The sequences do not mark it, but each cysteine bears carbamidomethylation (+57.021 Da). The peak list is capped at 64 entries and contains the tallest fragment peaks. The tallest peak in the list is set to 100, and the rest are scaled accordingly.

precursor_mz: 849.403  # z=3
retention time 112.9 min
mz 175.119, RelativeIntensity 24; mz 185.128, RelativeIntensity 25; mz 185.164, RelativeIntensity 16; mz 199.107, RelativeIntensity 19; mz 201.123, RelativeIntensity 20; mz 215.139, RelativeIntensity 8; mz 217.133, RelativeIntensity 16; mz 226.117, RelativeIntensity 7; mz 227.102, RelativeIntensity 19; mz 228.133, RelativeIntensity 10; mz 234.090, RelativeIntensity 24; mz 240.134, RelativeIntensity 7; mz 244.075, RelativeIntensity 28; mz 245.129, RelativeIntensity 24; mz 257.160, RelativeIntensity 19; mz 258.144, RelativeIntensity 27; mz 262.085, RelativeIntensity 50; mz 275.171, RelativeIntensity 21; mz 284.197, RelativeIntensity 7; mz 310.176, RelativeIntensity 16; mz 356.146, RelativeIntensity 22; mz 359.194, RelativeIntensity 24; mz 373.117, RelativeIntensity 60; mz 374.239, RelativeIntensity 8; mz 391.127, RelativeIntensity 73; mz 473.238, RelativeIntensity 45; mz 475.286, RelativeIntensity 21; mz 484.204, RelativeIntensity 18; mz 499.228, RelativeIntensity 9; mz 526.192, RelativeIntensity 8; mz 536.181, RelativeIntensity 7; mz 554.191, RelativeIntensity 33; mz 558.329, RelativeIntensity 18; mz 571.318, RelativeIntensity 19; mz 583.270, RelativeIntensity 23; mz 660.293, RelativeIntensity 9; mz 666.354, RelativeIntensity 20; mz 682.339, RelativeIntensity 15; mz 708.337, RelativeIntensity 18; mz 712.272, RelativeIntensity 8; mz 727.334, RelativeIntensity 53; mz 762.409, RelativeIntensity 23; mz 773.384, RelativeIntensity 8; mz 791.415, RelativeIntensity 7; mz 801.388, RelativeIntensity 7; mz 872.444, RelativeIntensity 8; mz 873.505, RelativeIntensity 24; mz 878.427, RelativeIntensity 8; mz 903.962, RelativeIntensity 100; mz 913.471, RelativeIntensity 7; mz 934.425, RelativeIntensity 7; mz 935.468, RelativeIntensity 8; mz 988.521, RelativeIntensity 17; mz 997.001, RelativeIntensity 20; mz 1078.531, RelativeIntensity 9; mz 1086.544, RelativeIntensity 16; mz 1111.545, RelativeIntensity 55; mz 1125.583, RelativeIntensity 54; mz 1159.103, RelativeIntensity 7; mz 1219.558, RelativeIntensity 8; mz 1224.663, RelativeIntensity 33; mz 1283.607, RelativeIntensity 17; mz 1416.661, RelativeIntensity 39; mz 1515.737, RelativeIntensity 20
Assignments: 903.962 -> y16^2; 391.127 -> b3; 373.117 -> b3-18; 1125.583 -> y10; 262.085 -> b2; 1224.663 -> y11; 554.191 -> b4; 244.075 -> b2-18; 258.144 -> y2-17; 873.505 -> y8; 234.090 -> a2; 583.270 -> internal PEEQV; 356.146 -> internal PEE; 475.286 -> y4; 275.171 -> y2; 997.001 -> y17^2; 201.123 -> internal TV; 257.160 -> y2-18; 199.107 -> internal PE-28; 227.102 -> internal PE; 484.204 -> internal PEEQ; 988.521 -> y9; 682.339 -> internal PEEQVV; 228.133 -> internal QV; 1078.531 -> y18^2; 374.239 -> y3; 526.192 -> a4; 215.139 -> internal IT; 536.181 -> b4-18
Top candidate: CTEYWPEEQVVHDGVEITVQK, 99%
Molecular formula: C112H168N28O38S | Calculated mass: 2545.1795 Da | Intensity explained: 56% | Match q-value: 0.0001 | Protein's organism: Mus musculus | Precursor neutral mass: 2545.187 Da | Order not fixed by the main ion series: C1-T2, P6-V10, G14-I17, Q20-K21

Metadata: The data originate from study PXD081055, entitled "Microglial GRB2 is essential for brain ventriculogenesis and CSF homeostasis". The sample derives from Mus musculus. Conditions of this sample: material: whole brain; genotype: wild type (Grb2 fl/fl control). The digest was prepared with trypsin. The instrument was Q Exactive Plus, and the fragmentation method was HCD.